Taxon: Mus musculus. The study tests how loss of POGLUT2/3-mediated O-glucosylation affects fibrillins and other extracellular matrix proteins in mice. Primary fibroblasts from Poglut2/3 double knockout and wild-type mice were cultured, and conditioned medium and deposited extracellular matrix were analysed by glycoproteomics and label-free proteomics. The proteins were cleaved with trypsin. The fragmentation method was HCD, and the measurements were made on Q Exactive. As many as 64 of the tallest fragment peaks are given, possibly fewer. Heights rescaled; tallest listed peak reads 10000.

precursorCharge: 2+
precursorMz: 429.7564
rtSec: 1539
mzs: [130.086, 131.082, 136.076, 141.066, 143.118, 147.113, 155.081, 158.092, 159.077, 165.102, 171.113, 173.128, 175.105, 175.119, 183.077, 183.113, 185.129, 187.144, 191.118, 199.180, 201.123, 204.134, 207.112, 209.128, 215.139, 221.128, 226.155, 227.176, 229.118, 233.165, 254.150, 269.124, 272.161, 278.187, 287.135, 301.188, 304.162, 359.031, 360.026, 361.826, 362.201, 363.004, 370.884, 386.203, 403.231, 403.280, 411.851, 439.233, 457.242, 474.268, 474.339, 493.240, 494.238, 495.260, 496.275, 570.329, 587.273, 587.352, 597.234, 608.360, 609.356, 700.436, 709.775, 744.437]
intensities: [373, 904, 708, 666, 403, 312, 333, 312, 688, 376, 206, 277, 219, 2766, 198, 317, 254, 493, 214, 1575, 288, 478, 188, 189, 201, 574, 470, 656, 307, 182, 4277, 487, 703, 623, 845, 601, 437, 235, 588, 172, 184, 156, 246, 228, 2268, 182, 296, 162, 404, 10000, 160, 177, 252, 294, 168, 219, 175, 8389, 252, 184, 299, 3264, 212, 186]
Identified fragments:
ion	m/z
a2	131.082
b2-H2O	141.066
internal AV-CO	143.118
y1-NH3	158.092
b2	159.077
internal AV	171.113
y1	175.119
internal LA	185.129
internal TL-CO	187.144
internal LL-CO	199.180
internal VE-CO	201.123
internal TL	215.139
internal LL	227.176
internal VE	229.118
b3-H2O	254.150
b3	272.161
y2-NH3	287.135
y2	304.162
y3-NH3	386.203
y3	403.231
y4-NH3	457.242
y4	474.268
y5-NH3	570.329
y5	587.352
y6	700.436
Peptide matches: {"GTLLAVER": "near certain, 99%"}
Elemental formula: C37H67N11O12
Precursor mass error: +1.4 ppm
Cleavages seen: 6 of 7
Protein match: Thrombospondin-1 (Thbs1, P35441)
Location: 102-109
Organism: Mus musculus